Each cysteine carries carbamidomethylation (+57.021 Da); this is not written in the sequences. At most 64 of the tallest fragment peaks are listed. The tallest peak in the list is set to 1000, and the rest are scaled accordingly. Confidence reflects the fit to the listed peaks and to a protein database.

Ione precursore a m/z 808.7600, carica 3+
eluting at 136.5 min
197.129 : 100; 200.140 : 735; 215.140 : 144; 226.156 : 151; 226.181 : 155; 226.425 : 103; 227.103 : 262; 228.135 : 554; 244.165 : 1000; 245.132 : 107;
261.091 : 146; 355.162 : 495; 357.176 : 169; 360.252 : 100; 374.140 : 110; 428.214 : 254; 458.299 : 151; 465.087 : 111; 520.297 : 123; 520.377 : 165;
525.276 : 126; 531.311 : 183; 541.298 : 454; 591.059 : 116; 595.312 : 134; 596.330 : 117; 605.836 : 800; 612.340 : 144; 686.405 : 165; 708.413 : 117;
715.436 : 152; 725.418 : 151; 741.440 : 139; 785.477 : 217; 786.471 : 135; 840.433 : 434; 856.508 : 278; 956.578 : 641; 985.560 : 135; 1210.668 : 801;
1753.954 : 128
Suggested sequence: NLEALALDLMEPEQAVDLTLPK at M+1
Probability: 0.90
Mods: none
Elemental formula: C107H179N25O36S
Explained intensity: 69%
Backbone bonds with an ion: 12 of 21
Protein match: X-ray repair cross-complementing protein 6 (XRCC6, P12956)
Organism: Homo sapiens
Precursor neutral mass: 2423.258 Da (M+1 peak)
Ions assigned: [(197.129, "int LT-H2O"), (200.140, "a2"), (215.140, "int LT"), (226.156, "y2-H2O"), (227.103, "int EP"), (228.135, "b2"), (244.165, "y2"), (245.132, "int LM"), (261.091, "int ME"), (355.162, "int PEQ"), (357.176, "b3"), (428.214, "b4"), (458.299, "y4"), (541.298, "b5"), (595.312, "b6-NH3"), (605.836, "y11^2+"), (612.340, "b6"), (686.405, "y6"), (725.418, "b7"), (785.477, "y7"), (856.508, "y8"), (1210.668, "y11")]

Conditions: Sample source (organism): Homo sapiens. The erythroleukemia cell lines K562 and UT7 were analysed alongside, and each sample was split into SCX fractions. Protein digestion was performed with trypsin. Fragmentation: HCD.